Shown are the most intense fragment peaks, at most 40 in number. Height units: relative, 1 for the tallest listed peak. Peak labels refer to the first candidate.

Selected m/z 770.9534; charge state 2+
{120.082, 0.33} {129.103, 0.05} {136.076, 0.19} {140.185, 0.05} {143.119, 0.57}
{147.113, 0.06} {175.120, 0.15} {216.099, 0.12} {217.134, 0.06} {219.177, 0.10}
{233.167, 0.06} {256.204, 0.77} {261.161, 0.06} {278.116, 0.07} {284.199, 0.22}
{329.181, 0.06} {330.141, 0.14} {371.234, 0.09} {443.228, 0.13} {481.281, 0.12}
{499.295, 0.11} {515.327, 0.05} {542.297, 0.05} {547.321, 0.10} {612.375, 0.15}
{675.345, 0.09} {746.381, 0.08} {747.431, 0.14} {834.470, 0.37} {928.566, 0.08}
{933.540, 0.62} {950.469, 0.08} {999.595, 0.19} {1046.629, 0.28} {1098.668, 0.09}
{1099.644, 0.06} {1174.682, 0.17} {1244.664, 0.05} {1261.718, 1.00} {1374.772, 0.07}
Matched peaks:
999.595 y10
175.120 y1
330.141 b3
443.228 b4
216.099 b2
1098.668 y11
928.566 y9
515.327 y4
542.297 b5
Call: (+57.02)-SANLVAATLGAILNR
How sure: less likely
Measured neutral mass: 1539.892 Da

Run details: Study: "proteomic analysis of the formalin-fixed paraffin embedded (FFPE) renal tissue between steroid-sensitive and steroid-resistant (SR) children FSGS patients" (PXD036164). Material from Homo sapiens was analysed. FFPE sections deparaffinized (xylene, ethanol series), lysed/reduced/alkylated at 99°C, trypsin digested, C18 desalted; EASY-nLC 1200 C18 75 min gradient on Q Exactive HF-X, DDA, HCD. The digest was prepared with trypsin. The spectra were recorded with HCD fragmentation.